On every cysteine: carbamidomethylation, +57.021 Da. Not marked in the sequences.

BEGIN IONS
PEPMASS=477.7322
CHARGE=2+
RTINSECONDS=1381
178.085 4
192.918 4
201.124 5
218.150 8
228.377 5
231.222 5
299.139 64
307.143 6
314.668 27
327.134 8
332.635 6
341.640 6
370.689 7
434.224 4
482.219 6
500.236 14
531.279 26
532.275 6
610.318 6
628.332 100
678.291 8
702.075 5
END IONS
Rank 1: YYPPASEK
Match probability: 0.90
PTMs: none
Bonds covered: 3 of 7
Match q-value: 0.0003
Protein match: Uncharacterized protein (aq_809, O66992)
Taxon: Aquifex aeolicus
Neutral mass: 953.450 Da
Order not shown by the fragments: A5-K8
Assigned peaks: 299.139 (a2); 314.668 (y6++); 327.134 (b2); 434.224 (y4); 531.279 (y5); 610.318 (y6-H2O); 628.332 (y6)

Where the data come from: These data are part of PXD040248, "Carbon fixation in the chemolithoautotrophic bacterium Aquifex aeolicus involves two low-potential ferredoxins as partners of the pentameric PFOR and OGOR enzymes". The sample originates from Aquifex aeolicus. Conditions of this sample: strain: VF5; material: cells; medium: SME mineral medium with H2/CO2 and thiosulfate; time: late exponential phase; extract: soluble fraction. Digest: trypsin. How were the spectra acquired? On Q Exactive, using HCD.